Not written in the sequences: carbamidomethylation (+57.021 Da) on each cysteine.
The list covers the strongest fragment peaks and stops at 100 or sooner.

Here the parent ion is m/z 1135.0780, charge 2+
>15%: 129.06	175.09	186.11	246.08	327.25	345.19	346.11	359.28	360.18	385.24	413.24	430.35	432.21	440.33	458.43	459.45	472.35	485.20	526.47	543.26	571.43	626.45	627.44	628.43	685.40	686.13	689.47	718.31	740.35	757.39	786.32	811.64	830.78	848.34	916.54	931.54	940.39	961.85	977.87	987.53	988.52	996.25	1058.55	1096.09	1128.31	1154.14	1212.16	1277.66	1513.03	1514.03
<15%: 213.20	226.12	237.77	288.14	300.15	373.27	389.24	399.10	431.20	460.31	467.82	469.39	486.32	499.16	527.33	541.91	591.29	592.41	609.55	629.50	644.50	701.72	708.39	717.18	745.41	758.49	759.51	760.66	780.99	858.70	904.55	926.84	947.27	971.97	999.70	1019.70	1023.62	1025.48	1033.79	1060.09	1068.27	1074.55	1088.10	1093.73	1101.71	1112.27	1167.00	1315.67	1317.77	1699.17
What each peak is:
y1+ +R 175.09
y2+ +L 288.14
y3+ +T 389.24
y5+ +SD 591.29
y9+ 987.53
y10+ +A 1058.55
y13++ +IDE 708.39
y14+ +P 1513.03
b3+ +IMN 359.28
b4+ +V 458.43
b5+ +I 571.43
b7+ +GE 757.39
b4-H2O+ 440.33
b7-NH3+ 740.35
a4+ 430.35
b4+ isotope 459.45
b7+ isotope 758.49
y9+ isotope 988.52
y14+ isotope 1514.03
Assignment: IMNVIGEPIDEAGPIQ(+0.98)SDTLR
Estimated confidence: 90%
Runners-up: none close
Modified residues: deamidation on Q16 | Calculated mass: 2268.1308 Da | Error: +4.7 ppm | Cleavages seen: 11 of 20 | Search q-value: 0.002 | Residues the ladder does not order: I1-N3, G6-E7, I9-E11, G13-Q16, S17-D18

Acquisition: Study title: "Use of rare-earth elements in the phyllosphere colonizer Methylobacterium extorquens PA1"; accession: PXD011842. The sample analysed here came from Methylorubrum extorquens PA1. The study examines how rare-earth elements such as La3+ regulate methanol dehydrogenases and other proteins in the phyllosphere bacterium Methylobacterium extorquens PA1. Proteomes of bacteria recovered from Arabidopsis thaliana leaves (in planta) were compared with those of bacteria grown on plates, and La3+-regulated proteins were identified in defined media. Sample conditions: strain: PA1; material: bacterial cells. Enzyme used for proteolysis: trypsin. Measured on Orbitrap Fusion (HCD). Fragment tolerance: 0.5 m/z.